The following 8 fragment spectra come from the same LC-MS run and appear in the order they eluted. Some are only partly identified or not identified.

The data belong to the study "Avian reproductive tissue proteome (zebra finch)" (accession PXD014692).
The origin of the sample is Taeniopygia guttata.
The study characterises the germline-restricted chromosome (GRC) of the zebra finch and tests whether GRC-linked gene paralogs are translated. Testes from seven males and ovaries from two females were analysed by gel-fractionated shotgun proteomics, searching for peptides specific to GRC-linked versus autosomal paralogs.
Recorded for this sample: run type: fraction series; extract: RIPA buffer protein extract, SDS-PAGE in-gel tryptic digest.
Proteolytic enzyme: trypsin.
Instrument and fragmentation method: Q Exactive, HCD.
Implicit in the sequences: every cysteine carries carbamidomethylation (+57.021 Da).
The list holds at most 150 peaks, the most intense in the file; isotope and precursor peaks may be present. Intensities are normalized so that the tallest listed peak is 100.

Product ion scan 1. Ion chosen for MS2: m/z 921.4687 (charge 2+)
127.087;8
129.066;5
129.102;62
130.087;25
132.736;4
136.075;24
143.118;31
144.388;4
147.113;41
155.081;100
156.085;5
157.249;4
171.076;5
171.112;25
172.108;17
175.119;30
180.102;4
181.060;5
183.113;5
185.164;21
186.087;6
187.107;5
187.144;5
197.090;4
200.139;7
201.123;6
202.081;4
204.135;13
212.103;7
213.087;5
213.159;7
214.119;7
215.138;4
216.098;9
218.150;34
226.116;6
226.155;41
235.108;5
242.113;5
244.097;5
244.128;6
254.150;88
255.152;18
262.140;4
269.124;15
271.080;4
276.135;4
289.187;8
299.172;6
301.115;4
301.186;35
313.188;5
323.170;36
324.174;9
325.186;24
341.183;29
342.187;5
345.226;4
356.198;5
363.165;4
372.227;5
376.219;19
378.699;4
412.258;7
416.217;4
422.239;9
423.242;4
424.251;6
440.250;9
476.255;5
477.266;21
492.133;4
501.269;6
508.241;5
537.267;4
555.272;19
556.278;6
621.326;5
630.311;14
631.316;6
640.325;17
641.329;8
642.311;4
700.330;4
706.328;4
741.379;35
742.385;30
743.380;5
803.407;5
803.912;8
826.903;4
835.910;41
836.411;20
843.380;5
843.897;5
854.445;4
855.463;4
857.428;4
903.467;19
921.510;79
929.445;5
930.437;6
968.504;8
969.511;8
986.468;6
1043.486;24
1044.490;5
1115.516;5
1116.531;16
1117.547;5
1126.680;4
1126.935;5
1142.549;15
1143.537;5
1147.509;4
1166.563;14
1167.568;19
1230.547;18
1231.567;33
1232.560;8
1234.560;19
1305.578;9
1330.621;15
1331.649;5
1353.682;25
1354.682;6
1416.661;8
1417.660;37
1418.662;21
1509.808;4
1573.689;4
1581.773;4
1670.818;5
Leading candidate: AVPGVSVDM[Oxidation]N[Deamidated]ITYTSAAK isolated at M+1, probability 80% or AVPGVSVDM[Oxidation]NITYTSAAK isolated at M+2, probability 5%
The extra dalton could be deamidation or an isotope peak.
Observed mass: 1840.923 Da (M+1 peak)
Peak annotations for the leading candidate: [(147.113, "y1"), (218.150, "y2"), (289.187, "y3"), (376.219, "y4"), (477.266, "y5"), (640.325, "y6"), (741.379, "y7"), (1116.531, "y10"), (1231.567, "y11"), (1330.621, "y12"), (1417.660, "y13"), (1670.818, "y16"), (835.910, "y16^2"), (171.112, "b2"), (325.186, "b4"), (424.251, "b5"), (129.102, "y1-H2O"), (130.087, "y1-NH3"), (200.139, "y2-H2O"), (201.123, "y2-NH3"), (700.330, "y13-H2O^2"), (826.903, "y16-H2O^2"), (143.118, "a2"), (244.128, "internal GVS"), (254.150, "internal VPG"), (341.183, "internal PGVS"), (440.250, "internal PGVSV"), (136.075, "Y immonium"), (255.152, "internal VPG+i"), (342.187, "internal PGVS+i"), (641.329, "y6+i"), (742.385, "y7+i"), (836.411, "y16^2+i"), (1232.560, "y11+i"), (1418.662, "y13+i")]

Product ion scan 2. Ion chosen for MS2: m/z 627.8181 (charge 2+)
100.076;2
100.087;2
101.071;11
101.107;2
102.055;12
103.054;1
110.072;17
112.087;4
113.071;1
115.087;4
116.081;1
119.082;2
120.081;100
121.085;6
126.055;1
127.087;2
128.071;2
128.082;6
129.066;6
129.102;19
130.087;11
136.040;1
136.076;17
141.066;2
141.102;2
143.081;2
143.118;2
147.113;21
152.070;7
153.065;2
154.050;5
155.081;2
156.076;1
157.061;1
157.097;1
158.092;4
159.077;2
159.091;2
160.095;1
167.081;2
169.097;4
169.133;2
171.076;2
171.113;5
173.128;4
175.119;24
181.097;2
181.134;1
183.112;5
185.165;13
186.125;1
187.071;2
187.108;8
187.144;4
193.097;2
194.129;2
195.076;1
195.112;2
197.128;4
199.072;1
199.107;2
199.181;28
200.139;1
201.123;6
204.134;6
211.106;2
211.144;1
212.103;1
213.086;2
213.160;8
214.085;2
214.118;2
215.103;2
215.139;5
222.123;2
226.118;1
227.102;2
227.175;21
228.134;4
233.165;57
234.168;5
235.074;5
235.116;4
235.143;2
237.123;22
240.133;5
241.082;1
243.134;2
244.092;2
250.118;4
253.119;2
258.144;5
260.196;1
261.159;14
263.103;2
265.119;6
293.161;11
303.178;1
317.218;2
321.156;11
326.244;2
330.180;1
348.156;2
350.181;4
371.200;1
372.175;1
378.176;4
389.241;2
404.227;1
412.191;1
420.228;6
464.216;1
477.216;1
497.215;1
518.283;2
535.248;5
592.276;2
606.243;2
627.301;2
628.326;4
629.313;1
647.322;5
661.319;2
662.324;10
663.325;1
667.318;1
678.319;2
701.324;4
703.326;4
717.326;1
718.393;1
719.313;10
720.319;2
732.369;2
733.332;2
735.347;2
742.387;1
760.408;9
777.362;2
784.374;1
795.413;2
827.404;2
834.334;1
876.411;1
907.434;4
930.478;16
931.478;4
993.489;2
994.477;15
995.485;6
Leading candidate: FLSM[Oxidation]LEELQ[Deamidated]K, probability 95%
Modifications: oxidation on M4 and deamidation on Q9
Precursor error: +0.2 ppm
Observed mass: 1253.622 Da
Peak annotations: [(147.113, "y1"), (389.241, "y3"), (518.283, "y4"), (647.322, "y5"), (760.408, "y6"), (994.477, "y8"), (261.159, "b2"), (129.102, "y1-H2O"), (130.087, "y1-NH3"), (258.144, "y2-H2O"), (930.478, "y8-CH4SO"), (330.180, "b3-H2O"), (477.216, "b4-H2O"), (233.165, "a2"), (348.156, "internal LSM[Oxidation]"), (372.175, "internal LEE"), (101.107, "K immonium"), (102.055, "E immonium"), (120.081, "F immonium"), (121.085, "F immonium+i"), (234.168, "a2+i"), (931.478, "y8-CH4SO+i"), (995.485, "y8+i")]

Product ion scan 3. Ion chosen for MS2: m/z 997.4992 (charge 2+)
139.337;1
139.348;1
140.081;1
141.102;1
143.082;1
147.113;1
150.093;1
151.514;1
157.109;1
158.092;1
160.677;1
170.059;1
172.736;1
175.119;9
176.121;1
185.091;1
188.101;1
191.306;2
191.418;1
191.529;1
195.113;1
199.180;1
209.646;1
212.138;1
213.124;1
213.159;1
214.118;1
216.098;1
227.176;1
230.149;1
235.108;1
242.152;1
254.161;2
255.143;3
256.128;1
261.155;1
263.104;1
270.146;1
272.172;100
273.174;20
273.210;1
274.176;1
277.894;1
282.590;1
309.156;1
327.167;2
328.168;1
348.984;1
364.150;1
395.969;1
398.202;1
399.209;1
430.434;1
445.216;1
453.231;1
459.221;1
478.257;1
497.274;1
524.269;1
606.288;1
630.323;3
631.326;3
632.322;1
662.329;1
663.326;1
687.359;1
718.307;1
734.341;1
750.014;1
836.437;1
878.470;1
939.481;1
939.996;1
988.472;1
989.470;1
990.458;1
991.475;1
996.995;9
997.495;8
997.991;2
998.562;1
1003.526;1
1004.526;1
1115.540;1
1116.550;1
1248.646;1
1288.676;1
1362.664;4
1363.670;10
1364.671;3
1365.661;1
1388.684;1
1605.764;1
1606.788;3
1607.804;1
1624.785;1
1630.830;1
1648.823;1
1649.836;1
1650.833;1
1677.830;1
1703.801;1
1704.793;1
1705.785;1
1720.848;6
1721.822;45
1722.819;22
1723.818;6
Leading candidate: DFTLEQ[Deamidated]LRPFDGVSDPR isolated at M+1, probability 50% or DFTLEQLRPFDGVSDPR isolated at M+2, probability 40%
The extra dalton could be deamidation or an isotope peak.
Protein's organism: Taeniopygia guttata
Observed mass: 1992.984 Da (M+1 peak)
Peak annotations for the leading candidate: [(175.119, "y1"), (272.172, "y2"), (630.323, "y6"), (989.470, "y9"), (939.481, "y16^2"), (263.104, "b2"), (364.150, "b3"), (606.288, "b5"), (1004.526, "b8"), (1248.646, "b10"), (1363.670, "b11"), (1606.788, "b14"), (1721.822, "b15"), (157.109, "y1-H2O"), (158.092, "y1-NH3"), (254.161, "y2-H2O"), (255.143, "y2-NH3"), (459.221, "b4-H2O"), (718.307, "b6-NH3"), (1703.801, "b15-H2O"), (1704.793, "b15-NH3"), (235.108, "a2"), (988.472, "prec-NH3^2"), (996.995, "prec^2"), (176.121, "y1+i"), (273.174, "y2+i"), (274.176, "y2+2i"), (631.326, "y6+i"), (997.495, "prec^2+i"), (997.991, "prec^2+2i"), (1364.671, "b11+i"), (1607.804, "b14+i"), (1705.785, "b15-NH3+i"), (1722.819, "b15+i"), (1723.818, "b15+2i")]

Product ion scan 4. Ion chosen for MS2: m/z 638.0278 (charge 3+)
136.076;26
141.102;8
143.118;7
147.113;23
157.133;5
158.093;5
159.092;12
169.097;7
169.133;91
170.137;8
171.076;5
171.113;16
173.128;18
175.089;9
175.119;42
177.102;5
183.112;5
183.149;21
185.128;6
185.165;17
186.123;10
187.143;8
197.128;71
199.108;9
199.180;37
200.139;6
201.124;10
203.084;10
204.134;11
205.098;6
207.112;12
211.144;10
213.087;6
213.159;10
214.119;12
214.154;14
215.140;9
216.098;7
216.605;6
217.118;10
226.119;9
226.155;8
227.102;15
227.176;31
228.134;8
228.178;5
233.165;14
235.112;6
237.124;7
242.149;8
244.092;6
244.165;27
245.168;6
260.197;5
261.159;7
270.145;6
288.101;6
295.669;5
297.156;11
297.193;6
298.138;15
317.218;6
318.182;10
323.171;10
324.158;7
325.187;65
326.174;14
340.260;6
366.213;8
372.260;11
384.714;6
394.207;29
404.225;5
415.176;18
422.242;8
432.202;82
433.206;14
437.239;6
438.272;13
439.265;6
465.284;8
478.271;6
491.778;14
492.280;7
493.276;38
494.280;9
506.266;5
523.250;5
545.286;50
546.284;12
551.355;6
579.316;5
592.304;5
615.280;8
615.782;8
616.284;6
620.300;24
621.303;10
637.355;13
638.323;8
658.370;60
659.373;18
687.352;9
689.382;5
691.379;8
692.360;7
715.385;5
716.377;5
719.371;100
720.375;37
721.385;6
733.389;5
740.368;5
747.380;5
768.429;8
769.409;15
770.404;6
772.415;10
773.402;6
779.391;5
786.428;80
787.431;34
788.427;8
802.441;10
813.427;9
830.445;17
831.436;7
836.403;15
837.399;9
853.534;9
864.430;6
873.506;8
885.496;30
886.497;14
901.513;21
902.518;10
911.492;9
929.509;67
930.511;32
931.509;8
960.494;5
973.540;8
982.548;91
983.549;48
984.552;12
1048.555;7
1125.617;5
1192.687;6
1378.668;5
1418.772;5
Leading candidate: VPPGAAPEPLPVQLLPCR isolated at M+1, probability 99%
Modifications: only the fixed ones
Protein's organism: Taeniopygia guttata
Observed mass: 1911.062 Da (M+1 peak)
Peak annotations: [(175.119, "y1"), (432.202, "y3"), (216.605, "y3^2"), (545.286, "y4"), (658.370, "y5"), (786.428, "y6"), (885.496, "y7"), (982.548, "y8"), (491.778, "y8^2"), (1192.687, "y10"), (1418.772, "y12"), (197.128, "b2"), (422.242, "b5"), (493.276, "b6"), (719.371, "b8"), (929.509, "b10"), (158.093, "y1-NH3"), (415.176, "y3-NH3"), (769.409, "y6-NH3"), (772.415, "y14-NH3^2"), (404.225, "b5-H2O"), (911.492, "b10-H2O"), (169.133, "a2"), (465.284, "a6"), (691.379, "a8"), (901.513, "a10"), (141.102, "internal AP-CO"), (169.097, "internal AP"), (183.149, "internal PL-CO"), (199.108, "internal PE-CO"), (199.180, "internal LL-CO"), (200.139, "internal VQ-CO"), (211.144, "internal PL"), (214.154, "internal QL-CO"), (226.119, "internal PGA"), (227.102, "internal PE"), (227.176, "internal LL"), (228.134, "internal VQ"), (242.149, "internal QL"), (297.156, "internal PGAA"), (298.138, "internal APE"), (323.171, "internal PPGA"), (324.158, "internal PEP"), (325.187, "internal PVQ"), (394.207, "internal PPGAA"), (437.239, "internal PEPL"), (438.272, "internal LPVQ"), (523.250, "internal PGAAPE"), (551.355, "internal PVQLL"), (170.137, "a2+i"), (228.178, "internal LL+i"), (433.206, "y3+i"), (492.280, "y8^2+i"), (494.280, "b6+i"), (546.284, "y4+i"), (659.373, "y5+i"), (720.375, "b8+i"), (721.385, "b8+2i"), (787.431, "y6+i"), (788.427, "y6+2i"), (886.497, "y7+i"), (902.518, "a10+i"), (930.511, "b10+i"), (931.509, "b10+2i"), (983.549, "y8+i"), (984.552, "y8+2i")]

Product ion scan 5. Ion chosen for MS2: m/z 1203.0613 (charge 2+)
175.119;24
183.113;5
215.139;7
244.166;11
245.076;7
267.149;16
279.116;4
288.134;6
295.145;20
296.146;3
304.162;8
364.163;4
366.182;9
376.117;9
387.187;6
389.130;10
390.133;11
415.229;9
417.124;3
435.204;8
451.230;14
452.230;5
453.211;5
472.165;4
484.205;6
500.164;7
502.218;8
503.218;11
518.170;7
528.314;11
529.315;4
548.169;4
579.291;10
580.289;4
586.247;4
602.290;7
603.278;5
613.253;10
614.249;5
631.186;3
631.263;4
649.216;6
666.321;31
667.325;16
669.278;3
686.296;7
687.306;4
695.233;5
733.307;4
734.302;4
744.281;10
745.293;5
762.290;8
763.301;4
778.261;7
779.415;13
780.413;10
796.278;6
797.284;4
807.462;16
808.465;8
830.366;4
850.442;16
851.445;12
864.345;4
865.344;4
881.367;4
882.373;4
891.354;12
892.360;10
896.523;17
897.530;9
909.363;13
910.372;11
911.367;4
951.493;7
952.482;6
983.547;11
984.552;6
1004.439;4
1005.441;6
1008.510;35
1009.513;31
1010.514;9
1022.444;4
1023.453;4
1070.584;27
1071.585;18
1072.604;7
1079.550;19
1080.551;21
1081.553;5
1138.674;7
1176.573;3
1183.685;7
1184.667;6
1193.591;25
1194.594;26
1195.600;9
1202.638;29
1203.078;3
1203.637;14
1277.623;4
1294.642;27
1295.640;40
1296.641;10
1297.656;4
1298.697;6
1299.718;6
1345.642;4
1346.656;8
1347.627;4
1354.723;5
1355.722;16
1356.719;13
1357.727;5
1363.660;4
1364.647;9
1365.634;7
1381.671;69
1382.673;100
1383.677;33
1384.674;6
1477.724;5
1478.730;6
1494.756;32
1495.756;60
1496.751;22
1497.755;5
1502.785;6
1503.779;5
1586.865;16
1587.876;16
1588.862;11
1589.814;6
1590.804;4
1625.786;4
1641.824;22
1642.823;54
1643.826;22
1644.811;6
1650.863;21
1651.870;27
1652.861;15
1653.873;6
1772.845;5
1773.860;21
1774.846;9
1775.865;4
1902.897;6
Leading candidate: LTGDDEMFLSTNAGTALSQFER isolated at M+2, probability 98%
Modifications: none
Protein's organism: Taeniopygia guttata
Observed mass: 2404.108 Da (M+2 peak)
Peak annotations: [(175.119, "y1"), (304.162, "y2"), (451.230, "y3"), (579.291, "y4"), (666.321, "y5"), (779.415, "y6"), (850.442, "y7"), (951.493, "y8"), (1008.510, "y9"), (1079.550, "y10"), (1193.591, "y11"), (1294.642, "y12"), (1381.671, "y13"), (1494.756, "y14"), (1641.824, "y15"), (1772.845, "y16"), (215.139, "b2"), (387.187, "b4"), (502.218, "b5"), (631.263, "b6"), (762.290, "b7"), (909.363, "b8"), (1022.444, "b9"), (1176.573, "y11-NH3"), (1277.623, "y12-NH3"), (1363.660, "y13-H2O"), (1364.647, "y13-NH3"), (1477.724, "y14-NH3"), (484.205, "b5-H2O"), (613.253, "b6-H2O"), (744.281, "b7-H2O"), (891.354, "b8-H2O"), (1004.439, "b9-H2O"), (244.166, "a3"), (734.302, "a7"), (881.367, "a8"), (376.117, "internal DEM"), (389.130, "internal TGDD"), (417.124, "internal GDDE"), (452.230, "y3+i"), (503.218, "b5+i"), (580.289, "y4+i"), (667.325, "y5+i"), (780.413, "y6+i"), (851.445, "y7+i"), (882.373, "a8+i"), (892.360, "b8-H2O+i"), (910.372, "b8+i"), (1005.441, "b9-H2O+i"), (1009.513, "y9+i"), (1010.514, "y9+2i"), (1023.453, "b9+i"), (1080.551, "y10+i"), (1081.553, "y10+2i"), (1194.594, "y11+i"), (1195.600, "y11+2i"), (1295.640, "y12+i"), (1296.641, "y12+2i"), (1382.673, "y13+i"), (1383.677, "y13+2i"), (1384.674, "y13+3i"), (1478.730, "y14-NH3+i"), (1495.756, "y14+i"), (1496.751, "y14+2i"), (1497.755, "y14+3i"), (1642.823, "y15+i"), (1643.826, "y15+2i"), (1773.860, "y16+i")]

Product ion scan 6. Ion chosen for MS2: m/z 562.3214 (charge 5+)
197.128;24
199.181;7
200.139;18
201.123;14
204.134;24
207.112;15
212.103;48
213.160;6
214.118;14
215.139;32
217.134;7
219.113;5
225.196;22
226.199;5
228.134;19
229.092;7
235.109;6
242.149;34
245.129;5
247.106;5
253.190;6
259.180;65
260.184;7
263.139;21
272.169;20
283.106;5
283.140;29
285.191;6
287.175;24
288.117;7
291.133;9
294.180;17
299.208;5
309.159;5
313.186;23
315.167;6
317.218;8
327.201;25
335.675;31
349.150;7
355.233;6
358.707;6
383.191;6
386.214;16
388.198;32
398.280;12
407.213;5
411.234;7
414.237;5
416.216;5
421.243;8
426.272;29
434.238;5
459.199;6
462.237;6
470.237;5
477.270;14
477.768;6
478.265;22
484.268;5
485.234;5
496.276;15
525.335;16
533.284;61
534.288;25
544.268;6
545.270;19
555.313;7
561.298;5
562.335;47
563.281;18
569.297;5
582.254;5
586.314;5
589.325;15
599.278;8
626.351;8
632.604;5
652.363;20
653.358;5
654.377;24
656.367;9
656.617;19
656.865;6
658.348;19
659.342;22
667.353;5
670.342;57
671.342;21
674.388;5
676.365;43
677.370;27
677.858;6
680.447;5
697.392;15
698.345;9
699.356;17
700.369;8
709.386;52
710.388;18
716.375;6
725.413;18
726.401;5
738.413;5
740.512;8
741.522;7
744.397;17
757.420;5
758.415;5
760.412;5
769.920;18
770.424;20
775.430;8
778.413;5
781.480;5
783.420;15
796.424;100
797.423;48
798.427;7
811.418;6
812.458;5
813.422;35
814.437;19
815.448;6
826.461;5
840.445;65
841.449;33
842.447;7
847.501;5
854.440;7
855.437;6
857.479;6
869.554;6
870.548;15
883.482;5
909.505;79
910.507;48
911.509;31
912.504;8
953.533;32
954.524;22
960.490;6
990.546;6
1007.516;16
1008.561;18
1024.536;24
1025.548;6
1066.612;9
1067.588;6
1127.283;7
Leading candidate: IAPNAKSFVLNLGKDATLLGLHFNPR isolated at M+1, probability 80%
Observed mass: 2806.571 Da (M+1 peak)
Peak annotations: [(272.169, "y2"), (386.214, "y3"), (533.284, "y4"), (670.342, "y5"), (335.675, "y5^2"), (783.420, "y6"), (840.445, "y7"), (953.533, "y8"), (477.270, "y8^2"), (1066.612, "y9"), (769.920, "y14^2"), (826.461, "y15^2"), (883.482, "y16^2"), (589.325, "y16^3"), (626.351, "b12-NH3^2"), (654.377, "b13-H2O^2"), (283.140, "internal APN"), (288.117, "internal DAT"), (299.208, "internal LGK"), (315.167, "internal KDA"), (327.201, "internal VLN"), (411.234, "internal PNAK"), (414.237, "internal LGKD"), (416.216, "internal KDAT"), (434.238, "internal AKSF"), (477.768, "y8^2+i"), (534.288, "y4+i"), (671.342, "y5+i"), (770.424, "y14^2+i"), (841.449, "y7+i"), (842.447, "y7+2i")]

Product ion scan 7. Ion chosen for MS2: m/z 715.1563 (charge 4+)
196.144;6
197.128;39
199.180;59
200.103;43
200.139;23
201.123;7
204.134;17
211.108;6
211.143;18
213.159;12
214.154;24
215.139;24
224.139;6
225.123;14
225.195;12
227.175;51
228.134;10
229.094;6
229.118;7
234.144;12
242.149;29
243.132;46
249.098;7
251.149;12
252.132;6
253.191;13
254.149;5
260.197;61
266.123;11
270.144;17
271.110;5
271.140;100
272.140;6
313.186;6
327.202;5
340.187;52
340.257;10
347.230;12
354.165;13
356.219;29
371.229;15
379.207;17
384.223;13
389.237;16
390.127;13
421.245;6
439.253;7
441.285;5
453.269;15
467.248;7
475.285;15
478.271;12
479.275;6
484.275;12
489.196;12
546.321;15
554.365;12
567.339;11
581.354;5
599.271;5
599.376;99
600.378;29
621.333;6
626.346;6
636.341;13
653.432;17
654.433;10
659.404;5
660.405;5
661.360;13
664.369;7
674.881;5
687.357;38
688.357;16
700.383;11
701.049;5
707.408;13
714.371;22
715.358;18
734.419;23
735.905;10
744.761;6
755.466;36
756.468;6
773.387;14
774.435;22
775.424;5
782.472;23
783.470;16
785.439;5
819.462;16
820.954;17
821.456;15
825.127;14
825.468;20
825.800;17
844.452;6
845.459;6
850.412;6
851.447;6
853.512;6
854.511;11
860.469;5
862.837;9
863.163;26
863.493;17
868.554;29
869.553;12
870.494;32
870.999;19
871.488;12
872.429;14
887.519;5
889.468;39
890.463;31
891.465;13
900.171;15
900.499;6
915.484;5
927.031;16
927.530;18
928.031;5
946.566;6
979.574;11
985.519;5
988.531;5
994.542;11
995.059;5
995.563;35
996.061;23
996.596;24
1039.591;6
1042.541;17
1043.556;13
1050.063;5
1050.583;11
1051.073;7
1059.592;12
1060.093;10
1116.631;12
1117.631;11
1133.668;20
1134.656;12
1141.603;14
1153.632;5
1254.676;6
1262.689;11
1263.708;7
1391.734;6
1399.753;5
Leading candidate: AAQIELLQHLVAVAHEHQLGVPLELK isolated at M+1, probability 80% or AAQIELLQ[Deamidated]HLVAVAHEHQLGVPLELK, probability 15%
The extra dalton could be deamidation or an isotope peak.
Protein's organism: Taeniopygia guttata
Observed mass: 2856.596 Da (M+1 peak)
Peak annotations for the leading candidate: [(260.197, "y2"), (389.237, "y3"), (599.376, "y5"), (755.466, "y7"), (868.554, "y8"), (996.596, "y9"), (1133.668, "y10"), (567.339, "y10^2"), (1262.689, "y11"), (1399.753, "y12"), (700.383, "y12^2"), (735.905, "y13^2"), (785.439, "y14^2"), (820.954, "y15^2"), (870.494, "y16^2"), (927.031, "y17^2"), (995.563, "y18^2"), (1059.592, "y19^2"), (825.127, "y22^3"), (862.837, "y23^3"), (271.140, "b3"), (384.223, "b4"), (626.346, "b6"), (371.229, "y3-H2O"), (581.354, "y5-H2O"), (979.574, "y9-NH3"), (1116.631, "y10-NH3"), (1050.583, "y19-H2O^2"), (242.149, "internal AVA"), (254.149, "internal GVP"), (313.186, "internal AQI"), (340.187, "internal PLE"), (356.219, "internal IEL"), (379.207, "internal LQH"), (439.253, "internal VPLE"), (453.269, "internal PLEL"), (484.275, "internal QIEL"), (600.378, "y5+i"), (756.468, "y7+i"), (821.456, "y15^2+i"), (825.468, "y22^3+i"), (825.800, "y22^3+2i"), (869.553, "y8+i"), (870.999, "y16^2+i"), (927.530, "y17^2+i"), (928.031, "y17^2+2i"), (996.061, "y18^2+i"), (1060.093, "y19^2+i"), (1117.631, "y10-NH3+i")]

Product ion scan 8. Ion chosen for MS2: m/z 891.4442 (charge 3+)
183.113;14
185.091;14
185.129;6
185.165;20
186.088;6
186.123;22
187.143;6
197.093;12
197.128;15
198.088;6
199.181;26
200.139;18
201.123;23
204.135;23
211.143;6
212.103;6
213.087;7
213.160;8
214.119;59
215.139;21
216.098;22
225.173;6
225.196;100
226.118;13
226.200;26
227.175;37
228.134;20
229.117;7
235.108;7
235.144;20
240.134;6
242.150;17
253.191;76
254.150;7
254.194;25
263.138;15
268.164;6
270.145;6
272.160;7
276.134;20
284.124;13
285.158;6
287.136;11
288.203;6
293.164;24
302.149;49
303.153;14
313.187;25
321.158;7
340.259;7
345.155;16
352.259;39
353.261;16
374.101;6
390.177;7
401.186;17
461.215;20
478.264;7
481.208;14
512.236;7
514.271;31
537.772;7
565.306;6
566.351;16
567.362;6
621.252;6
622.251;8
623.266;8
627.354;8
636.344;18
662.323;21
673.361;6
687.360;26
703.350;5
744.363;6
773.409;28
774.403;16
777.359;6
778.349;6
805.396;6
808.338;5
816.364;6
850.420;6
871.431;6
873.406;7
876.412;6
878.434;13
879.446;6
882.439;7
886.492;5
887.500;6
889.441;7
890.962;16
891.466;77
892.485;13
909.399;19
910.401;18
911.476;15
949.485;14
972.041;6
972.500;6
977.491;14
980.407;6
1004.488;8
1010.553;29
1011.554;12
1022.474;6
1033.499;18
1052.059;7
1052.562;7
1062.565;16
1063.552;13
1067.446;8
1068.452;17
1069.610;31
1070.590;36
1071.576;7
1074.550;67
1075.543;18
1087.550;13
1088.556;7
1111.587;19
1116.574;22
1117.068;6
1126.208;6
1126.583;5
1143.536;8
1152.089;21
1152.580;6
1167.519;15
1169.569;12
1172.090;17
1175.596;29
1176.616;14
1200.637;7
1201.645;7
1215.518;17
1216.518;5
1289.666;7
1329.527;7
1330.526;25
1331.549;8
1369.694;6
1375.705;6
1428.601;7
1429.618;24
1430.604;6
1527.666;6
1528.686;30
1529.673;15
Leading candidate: YVW[Dioxidation]AATAGGIFQSITPGEIDM[Oxidation]IVGK, probability 40%
Observed mass: 2671.311 Da
Peak annotations: [(204.135, "y2"), (977.491, "y9"), (1074.550, "y10"), (537.772, "y10^2"), (1175.596, "y11"), (1375.705, "y13"), (263.138, "b2"), (481.208, "b3"), (909.399, "b9"), (1022.474, "b10"), (1169.569, "b11"), (186.123, "y2-H2O"), (773.409, "y7-H2O"), (1010.553, "y10-CH4SO"), (1052.059, "y21-H2O^2"), (1087.550, "y22-H2O^2"), (777.359, "b7-H2O"), (1004.488, "b10-H2O"), (235.144, "a2"), (910.401, "b9+i"), (1011.554, "y10-CH4SO+i"), (1052.562, "y21-H2O^2+i")]